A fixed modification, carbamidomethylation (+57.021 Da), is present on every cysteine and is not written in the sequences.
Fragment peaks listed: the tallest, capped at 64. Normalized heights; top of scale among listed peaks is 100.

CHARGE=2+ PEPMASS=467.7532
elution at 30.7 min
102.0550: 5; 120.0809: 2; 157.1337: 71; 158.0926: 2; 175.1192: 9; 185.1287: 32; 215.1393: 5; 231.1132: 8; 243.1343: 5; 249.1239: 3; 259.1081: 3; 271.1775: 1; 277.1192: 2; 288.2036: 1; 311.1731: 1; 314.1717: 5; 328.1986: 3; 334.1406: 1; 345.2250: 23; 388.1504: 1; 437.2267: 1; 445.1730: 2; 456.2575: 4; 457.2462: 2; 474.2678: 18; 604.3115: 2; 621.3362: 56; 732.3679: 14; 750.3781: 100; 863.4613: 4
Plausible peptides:
#1 ALEFEGLR (confident, 99%)
Elemental formula: C42H67N11O13; Monoisotopic mass: 933.4920 Da; Bonds covered: 7 of 7; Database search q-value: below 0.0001; Protein's organism: Ferrimicrobium acidiphilum; Measured neutral mass: 933.492 Da
Peak identities: imm E (102.06), imm F (120.08), a2 (157.13), y1-NH3 (158.09), y1 (175.12), b2 (185.13), int LE-CO (215.14), int LE (243.13), int EF-CO (249.12), int EF-H2O (259.11), y2-NH3 (271.18), int EF (277.12), y2 (288.20), y5 2+ (311.17), b3 (314.17), y3-NH3 (328.20), int FEG (334.14), y3 (345.23), y4-H2O (456.26), y4-NH3 (457.25), y4 (474.27), y5-NH3 (604.31), y5 (621.34), y6-H2O (732.37), y6 (750.38), y7 (863.46)

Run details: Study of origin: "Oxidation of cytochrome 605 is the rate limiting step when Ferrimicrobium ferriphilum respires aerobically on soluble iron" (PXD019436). Organism: Ferrimicrobium acidiphilum DSM 19497. The sample: strain: DSM 19497; material: cells. Proteolytic enzyme: trypsin. Which instrument and fragmentation? Orbitrap Fusion and HCD.